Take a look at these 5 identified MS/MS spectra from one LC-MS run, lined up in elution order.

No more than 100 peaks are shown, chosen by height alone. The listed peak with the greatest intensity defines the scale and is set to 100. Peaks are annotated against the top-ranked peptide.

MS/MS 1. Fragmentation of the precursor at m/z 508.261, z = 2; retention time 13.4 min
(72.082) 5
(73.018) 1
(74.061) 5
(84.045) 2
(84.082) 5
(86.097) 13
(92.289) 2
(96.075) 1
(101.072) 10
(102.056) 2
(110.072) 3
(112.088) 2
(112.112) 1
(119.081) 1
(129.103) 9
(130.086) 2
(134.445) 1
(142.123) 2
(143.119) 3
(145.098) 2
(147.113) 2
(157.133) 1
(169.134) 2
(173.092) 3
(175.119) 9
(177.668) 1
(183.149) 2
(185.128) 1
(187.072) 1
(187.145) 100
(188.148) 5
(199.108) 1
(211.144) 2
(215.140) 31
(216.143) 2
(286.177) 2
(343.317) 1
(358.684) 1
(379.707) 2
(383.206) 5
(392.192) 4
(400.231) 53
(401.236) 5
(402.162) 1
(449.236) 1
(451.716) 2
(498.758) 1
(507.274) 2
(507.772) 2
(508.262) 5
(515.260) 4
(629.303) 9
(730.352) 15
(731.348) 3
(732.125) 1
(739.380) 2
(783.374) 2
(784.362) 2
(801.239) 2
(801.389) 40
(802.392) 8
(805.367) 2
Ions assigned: a1 = 74.061, imm(Q-17) = 84.045, imm(L/I) = 86.097, imm(Q) = 101.072, imm(R-17) = 112.088, internal AT-28 = 145.098, internal LA-28 = 157.133, internal AT = 173.092, y1 = 175.119, internal LA = 185.128, a2 = 187.145, a2 iso1 = 188.148, b2 = 215.140, b2 iso1 = 216.143, b3 = 286.177, y3-17 = 383.206, y7-18^2 = 392.192, y3 = 400.231, y3 iso1 = 401.236, internal ATND = 402.162, precursor^2 = 508.262, y4 = 515.260, y5 = 629.303, y6 = 730.352, y7-18 = 783.374, y7-17 = 784.362, y7 = 801.389, y7 iso1 = 802.392
Sequence: TLATNDPQR (prob. 99%)
Mods: none
Stretches of unproven order: T1-L2, P7-Q8

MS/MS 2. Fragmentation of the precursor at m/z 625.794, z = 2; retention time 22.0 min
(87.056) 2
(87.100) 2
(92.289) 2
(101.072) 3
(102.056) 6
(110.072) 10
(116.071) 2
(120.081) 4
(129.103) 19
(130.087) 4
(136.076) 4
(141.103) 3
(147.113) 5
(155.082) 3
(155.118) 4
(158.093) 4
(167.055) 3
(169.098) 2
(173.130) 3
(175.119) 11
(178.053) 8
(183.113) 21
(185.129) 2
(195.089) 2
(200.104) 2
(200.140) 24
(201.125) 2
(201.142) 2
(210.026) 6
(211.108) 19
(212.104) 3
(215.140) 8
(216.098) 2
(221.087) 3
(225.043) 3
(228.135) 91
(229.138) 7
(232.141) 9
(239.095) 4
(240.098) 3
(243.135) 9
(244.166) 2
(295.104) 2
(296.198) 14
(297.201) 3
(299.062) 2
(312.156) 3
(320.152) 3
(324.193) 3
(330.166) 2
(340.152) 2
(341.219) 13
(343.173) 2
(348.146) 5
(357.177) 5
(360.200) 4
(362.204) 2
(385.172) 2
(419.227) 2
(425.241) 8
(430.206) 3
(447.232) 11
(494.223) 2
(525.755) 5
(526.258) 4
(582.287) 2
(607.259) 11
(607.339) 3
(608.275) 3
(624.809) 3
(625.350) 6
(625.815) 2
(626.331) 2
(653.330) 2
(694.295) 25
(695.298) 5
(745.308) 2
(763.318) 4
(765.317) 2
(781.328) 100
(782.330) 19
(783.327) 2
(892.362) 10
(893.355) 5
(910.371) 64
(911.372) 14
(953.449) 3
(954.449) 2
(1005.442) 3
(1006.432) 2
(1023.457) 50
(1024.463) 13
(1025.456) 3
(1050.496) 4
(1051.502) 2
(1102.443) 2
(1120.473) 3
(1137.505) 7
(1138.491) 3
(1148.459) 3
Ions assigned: imm(N) = 87.056, imm(Q) = 101.072, imm(E) = 102.056, y1-17 = 158.093, y1 = 175.119, a2 = 200.140, a2 iso1 = 201.142, b2-17 = 211.108, internal LE-28 = 215.140, internal SQ = 216.098, b2 = 228.135, b2 iso1 = 229.138, y2 = 232.141, internal LE = 243.135, internal LES-18 = 312.156, b3-17 = 324.193, internal LES = 330.166, b3 = 341.219, y3-17 = 343.173, internal NLE = 357.177, y3 = 360.200, y4-17 = 430.206, y4 = 447.232, y5 = 607.259, y6 = 694.295, y6 iso1 = 695.298, y7-18 = 763.318, y7 = 781.328, y7 iso1 = 782.330, y7 iso2 = 783.327, y8-18 = 892.362, y8 = 910.371, y8 iso1 = 911.372, y9-18 = 1005.442, y9-17 = 1006.432, y9 = 1023.457, y9 iso1 = 1024.463, y10-17 = 1120.473, y10 = 1137.505
Sequence: LNLESSC[Carbamidomethyl]SQGR (prob. 99%)
Mods: carbamidomethylation on C7
Stretches of unproven order: none

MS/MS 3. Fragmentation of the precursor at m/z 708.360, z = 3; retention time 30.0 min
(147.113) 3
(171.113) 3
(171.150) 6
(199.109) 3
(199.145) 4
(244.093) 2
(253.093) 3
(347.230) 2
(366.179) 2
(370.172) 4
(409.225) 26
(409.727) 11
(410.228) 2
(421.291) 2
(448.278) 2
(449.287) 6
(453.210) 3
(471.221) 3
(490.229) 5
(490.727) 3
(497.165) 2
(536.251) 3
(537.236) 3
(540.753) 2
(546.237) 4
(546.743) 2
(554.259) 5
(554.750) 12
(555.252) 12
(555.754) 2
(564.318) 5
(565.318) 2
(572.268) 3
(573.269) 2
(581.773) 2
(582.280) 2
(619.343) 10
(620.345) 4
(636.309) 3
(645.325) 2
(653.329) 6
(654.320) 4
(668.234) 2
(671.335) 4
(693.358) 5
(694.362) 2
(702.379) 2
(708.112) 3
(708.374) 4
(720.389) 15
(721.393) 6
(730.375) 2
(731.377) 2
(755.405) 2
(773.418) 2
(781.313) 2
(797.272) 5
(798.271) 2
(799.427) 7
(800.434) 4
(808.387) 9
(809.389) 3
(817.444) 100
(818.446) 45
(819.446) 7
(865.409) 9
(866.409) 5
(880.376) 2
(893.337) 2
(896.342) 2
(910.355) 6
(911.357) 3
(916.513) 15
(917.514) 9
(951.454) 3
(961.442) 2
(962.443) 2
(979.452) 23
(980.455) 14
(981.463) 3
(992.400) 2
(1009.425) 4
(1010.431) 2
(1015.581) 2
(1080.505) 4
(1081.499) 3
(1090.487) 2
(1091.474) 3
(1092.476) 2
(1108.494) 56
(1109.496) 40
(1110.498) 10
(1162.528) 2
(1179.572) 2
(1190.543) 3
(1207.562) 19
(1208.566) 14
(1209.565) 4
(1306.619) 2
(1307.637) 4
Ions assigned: y1 = 147.113, internal PT-28 = 171.113, a2 = 171.150, internal PT = 199.109, b2 = 199.145, internal NE = 244.093, internal HD = 253.093, y3 = 347.230, internal IHD = 366.179, internal PTGN = 370.172, y8^2 = 409.225, y8^2 iso1 = 409.727, y8^2 iso2 = 410.228, a4 = 421.291, y4 = 448.278, b4 = 449.287, internal PTGNT = 471.221, b9^2 = 490.229, b9^2 iso1 = 490.727, internal HDED = 497.165, b10-17^2 = 546.237, b10-17^2 iso1 = 546.743, b10^2 = 554.750, b10^2 iso1 = 555.252, b10^2 iso2 = 555.754, b5 = 564.318, b5 iso1 = 565.318, internal PTGNTT = 572.268, y6 = 619.343, y6 iso1 = 620.345, b6 = 693.358, b6 iso1 = 694.362, y7-18 = 702.379, y7 = 720.389, y7 iso1 = 721.393, y8-18 = 799.427, y8-18 iso1 = 800.434, b7 = 808.387, b7 iso1 = 809.389, y8 = 817.444, y8 iso1 = 818.446, y8 iso2 = 819.446, b8 = 865.409, b8 iso1 = 866.409, y9 = 916.513, y9 iso1 = 917.514, a9 = 951.454, b9-18 = 961.442, b9-18 iso1 = 962.443, b9 = 979.452, b9 iso1 = 980.455, b9 iso2 = 981.463, y10 = 1015.581, a10 = 1080.505, b10-18 = 1090.487, b10-17 = 1091.474, b10-17 iso1 = 1092.476, b10 = 1108.494, b10 iso1 = 1109.496, b10 iso2 = 1110.498, a11 = 1179.572, b11-17 = 1190.543, b11 = 1207.562, b11 iso1 = 1208.566, b11 iso2 = 1209.565
Sequence: VVIHDEDGNEVVPTGNTTVK (prob. 99%)
Mods: none
Stretches of unproven order: I3-H4, G15-N16, T18-V19

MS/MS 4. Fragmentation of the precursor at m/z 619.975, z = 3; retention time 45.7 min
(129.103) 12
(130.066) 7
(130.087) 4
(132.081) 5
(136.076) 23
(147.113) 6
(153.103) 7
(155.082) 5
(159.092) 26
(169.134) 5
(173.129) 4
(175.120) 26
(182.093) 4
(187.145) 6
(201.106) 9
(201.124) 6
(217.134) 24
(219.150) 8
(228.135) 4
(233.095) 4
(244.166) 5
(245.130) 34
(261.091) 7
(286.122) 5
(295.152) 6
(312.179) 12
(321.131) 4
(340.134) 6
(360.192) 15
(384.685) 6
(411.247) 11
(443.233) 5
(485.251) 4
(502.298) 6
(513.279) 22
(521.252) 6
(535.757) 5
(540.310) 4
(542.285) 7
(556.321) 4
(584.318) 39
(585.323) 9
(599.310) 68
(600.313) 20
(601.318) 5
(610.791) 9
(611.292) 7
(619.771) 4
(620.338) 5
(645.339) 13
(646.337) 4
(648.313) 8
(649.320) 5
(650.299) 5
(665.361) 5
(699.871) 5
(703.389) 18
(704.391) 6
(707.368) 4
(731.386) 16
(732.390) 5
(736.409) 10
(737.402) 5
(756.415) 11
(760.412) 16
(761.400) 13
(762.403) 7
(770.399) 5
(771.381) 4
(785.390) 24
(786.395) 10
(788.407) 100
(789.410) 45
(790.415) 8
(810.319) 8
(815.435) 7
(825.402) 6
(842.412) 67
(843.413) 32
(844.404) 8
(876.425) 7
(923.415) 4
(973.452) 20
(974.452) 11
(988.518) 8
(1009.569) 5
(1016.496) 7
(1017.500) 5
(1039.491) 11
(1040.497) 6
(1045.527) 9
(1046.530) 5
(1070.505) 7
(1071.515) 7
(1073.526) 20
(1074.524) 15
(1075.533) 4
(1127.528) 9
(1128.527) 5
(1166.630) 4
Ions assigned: internal GP = 155.082, imm(W) = 159.092, y1 = 175.120, internal LN = 228.135, internal GPM = 286.122, y2-17 = 295.152, y2 = 312.179, y6-17^2 = 384.685, y3 = 411.247, b8^2 = 443.233, b4 = 513.279, y9^2 = 535.757, y4 = 542.285, a5 = 556.321, b5 = 584.318, b5 iso1 = 585.323, y5 = 599.310, y5 iso1 = 600.313, y5 iso2 = 601.318, b12-17^2 = 650.299, a6 = 703.389, a6 iso1 = 704.391, b6 = 731.386, b6 iso1 = 732.390, a7 = 760.412, b7-18 = 770.399, b7-17 = 771.381, y6 = 785.390, y6 iso1 = 786.395, b7 = 788.407, b7 iso1 = 789.410, b7 iso2 = 790.415, y7 = 842.412, y7 iso1 = 843.413, y8 = 973.452, y8 iso1 = 974.452, b9 = 1016.496, b9 iso1 = 1017.500, a10 = 1045.527, a10 iso1 = 1046.530, y9 = 1070.505, y9 iso1 = 1071.515, b10 = 1073.526, b10 iso1 = 1074.524, b10 iso2 = 1075.533, y10 = 1127.528, y10 iso1 = 1128.527
Sequence: RLNEAFGPMGWGMVHR (prob. 99%)
Mods: none
Stretches of unproven order: R1-E4

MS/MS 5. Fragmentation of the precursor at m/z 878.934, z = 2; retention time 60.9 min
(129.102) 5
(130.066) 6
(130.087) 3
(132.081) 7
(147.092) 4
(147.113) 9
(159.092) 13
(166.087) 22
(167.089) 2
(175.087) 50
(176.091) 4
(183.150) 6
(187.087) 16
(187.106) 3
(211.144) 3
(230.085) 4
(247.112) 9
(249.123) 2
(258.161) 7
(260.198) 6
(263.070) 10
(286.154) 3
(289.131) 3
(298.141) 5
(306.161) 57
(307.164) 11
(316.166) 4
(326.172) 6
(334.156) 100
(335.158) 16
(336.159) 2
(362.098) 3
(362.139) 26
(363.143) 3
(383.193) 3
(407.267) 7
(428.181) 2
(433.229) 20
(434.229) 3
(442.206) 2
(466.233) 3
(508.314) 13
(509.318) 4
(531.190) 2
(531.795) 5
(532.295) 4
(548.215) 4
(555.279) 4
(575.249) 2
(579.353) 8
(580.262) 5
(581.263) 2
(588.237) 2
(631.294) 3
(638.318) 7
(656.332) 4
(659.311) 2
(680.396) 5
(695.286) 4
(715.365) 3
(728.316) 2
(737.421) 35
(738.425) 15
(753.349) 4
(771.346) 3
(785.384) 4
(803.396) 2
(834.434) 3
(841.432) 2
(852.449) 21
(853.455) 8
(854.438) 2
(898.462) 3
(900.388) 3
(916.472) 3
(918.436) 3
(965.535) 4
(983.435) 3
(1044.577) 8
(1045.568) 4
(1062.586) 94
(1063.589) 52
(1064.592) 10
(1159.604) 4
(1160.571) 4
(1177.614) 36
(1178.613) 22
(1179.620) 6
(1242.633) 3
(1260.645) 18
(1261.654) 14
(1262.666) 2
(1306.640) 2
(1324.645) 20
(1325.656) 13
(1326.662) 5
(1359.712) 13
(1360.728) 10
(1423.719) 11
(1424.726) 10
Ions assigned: y1-18 = 129.102, y1-17 = 130.087, y1 = 147.113, imm(W) = 159.092, internal PI-28 = 183.150, internal PI = 211.144, internal VM[Oxidation] = 247.112, internal TF = 249.123, internal WV-28 = 258.161, y2 = 260.198, internal M[Oxidation]D = 263.070, internal WV = 286.154, a2 = 306.161, a2 iso1 = 307.164, internal DPI = 326.172, b2 = 334.156, b2 iso1 = 335.158, b2 iso2 = 336.159, internal VM[Oxidation]D = 362.139, internal VM[Oxidation]D iso1 = 363.143, internal PIDG = 383.193, y3 = 407.267, b3 = 433.229, b3 iso1 = 434.229, y4 = 508.314, y4 iso1 = 509.318, y10^2 = 531.795, y10^2 iso1 = 532.295, internal WVM[Oxidation]D = 548.215, internal PIDGTA = 555.279, y5 = 579.353, b4 = 580.262, b4 iso1 = 581.263, y6 = 680.396, b5 = 695.286, y7 = 737.421, y7 iso1 = 738.425, y8-18 = 834.434, b7-64 = 841.432, y8 = 852.449, y8 iso1 = 853.455, y9 = 965.535, y10-18 = 1044.577, y10 = 1062.586, y10 iso1 = 1063.589, y10 iso2 = 1064.592, y11-18 = 1159.604, y11 = 1177.614, y11 iso1 = 1178.613, y11 iso2 = 1179.620, y12-64 = 1260.645, y12-64 iso1 = 1261.654, y12-64 iso2 = 1262.666, y12-18 = 1306.640, y12 = 1324.645, y12 iso1 = 1325.656, y12 iso2 = 1326.662, y13-64 = 1359.712, y13 = 1423.719, y13 iso1 = 1424.726
Sequence: FWVM[Oxidation]DPIDGTATFLK (prob. 99%)
Mods: oxidation on M4
Stretches of unproven order: F1-W2

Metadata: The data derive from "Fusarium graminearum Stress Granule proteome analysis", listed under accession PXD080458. Sample: Fusarium graminearum. Proteolysis: trypsin. The instrument in this experiment was Q Exactive.